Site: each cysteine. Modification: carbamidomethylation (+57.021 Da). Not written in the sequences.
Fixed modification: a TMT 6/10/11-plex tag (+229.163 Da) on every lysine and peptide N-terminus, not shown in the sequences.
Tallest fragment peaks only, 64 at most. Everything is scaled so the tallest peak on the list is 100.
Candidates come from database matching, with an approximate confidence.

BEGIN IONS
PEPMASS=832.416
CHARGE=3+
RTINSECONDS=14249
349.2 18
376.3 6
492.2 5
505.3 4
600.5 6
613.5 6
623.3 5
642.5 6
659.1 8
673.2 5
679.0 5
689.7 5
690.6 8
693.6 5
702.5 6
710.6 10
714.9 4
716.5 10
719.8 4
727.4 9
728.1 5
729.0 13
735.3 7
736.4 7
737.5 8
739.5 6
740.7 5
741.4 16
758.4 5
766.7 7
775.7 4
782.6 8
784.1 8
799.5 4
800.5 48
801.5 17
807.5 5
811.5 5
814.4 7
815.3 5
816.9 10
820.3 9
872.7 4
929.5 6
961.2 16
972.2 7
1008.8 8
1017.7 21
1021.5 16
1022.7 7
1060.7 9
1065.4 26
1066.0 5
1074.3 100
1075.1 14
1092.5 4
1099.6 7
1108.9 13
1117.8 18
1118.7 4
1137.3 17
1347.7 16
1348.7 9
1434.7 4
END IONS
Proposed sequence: VASISLPTSCASAGTQCLISGW
Match confidence: probable
Other possibilities: n/a
Monoisotopic mass: 2494.2399 Da
Matched intensity: 56%
Observed mass: 2494.226 Da
Termini: one end was not made by the enzyme
Order not fixed by the main ion series: V1-I4, S5-L6, P7-A11, G21-W22
Peak assignments: 349.2 -> y_3, 735.3 -> y_6, 1021.5 -> y_9, 1092.5 -> y_10, 600.5 -> b_4, 800.5 -> b_6, 659.1 -> b_11(2+), 702.5 -> b_12(2+), 766.7 -> b_14(2+), 816.9 -> b_15(2+), 961.2 -> b_17(2+), 1017.7 -> b_18(2+), 1074.3 -> b_19(2+), 1117.8 -> b_20(2+), 782.6 -> b_6-H2O, 729.0 -> b_13-H2O(2+), 1065.4 -> b_19-H2O(2+), 1108.9 -> b_20-H2O(2+), 1137.3 -> b_21-H2O(2+), 801.5 -> b_6 M+1

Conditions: The sample comes from Rattus norvegicus. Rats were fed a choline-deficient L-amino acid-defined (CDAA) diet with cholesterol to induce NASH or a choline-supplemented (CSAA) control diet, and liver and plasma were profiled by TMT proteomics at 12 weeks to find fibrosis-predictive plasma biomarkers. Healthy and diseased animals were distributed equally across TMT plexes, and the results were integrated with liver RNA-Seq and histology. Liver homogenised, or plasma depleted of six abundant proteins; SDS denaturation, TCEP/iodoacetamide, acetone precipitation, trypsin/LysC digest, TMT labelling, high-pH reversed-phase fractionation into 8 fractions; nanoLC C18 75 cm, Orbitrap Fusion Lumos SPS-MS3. Experimental condition: strain: Han Wistar (RjHan:WI); time: 12 weeks on diet; diet: CDAA and CSAA animals mixed in one TMT plex. Proteins were subjected to digestion with trypsin. For these measurements the instrument was Orbitrap Fusion Lumos and fragmentation was done by CID. Expect fragment mass errors of up to 0.5 m/z.